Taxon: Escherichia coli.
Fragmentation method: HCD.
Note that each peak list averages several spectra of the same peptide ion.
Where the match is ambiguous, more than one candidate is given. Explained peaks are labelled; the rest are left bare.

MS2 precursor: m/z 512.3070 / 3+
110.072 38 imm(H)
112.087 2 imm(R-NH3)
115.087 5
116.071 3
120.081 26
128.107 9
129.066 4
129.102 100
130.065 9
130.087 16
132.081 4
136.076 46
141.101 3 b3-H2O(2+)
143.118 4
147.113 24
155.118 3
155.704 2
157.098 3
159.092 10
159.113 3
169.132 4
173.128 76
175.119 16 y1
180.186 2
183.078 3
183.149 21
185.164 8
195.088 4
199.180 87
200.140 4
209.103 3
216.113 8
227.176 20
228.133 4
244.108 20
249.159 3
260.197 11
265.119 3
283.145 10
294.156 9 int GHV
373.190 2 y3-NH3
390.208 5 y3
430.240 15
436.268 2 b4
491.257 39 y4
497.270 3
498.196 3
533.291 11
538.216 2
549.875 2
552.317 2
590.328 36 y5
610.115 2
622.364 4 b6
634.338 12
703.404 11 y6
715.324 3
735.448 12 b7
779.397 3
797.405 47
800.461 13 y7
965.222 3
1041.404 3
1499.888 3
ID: LKGHVSLPLVTTNR (prob. 0.99)
Calculated mass: 1533.8991 Da
Bonds covered: 8 of 13
Protein match: 2,4-dienoyl-CoA reductase [(2E)-enoyl-CoA-producing] (fadH, P42593)
Taxon: Escherichia coli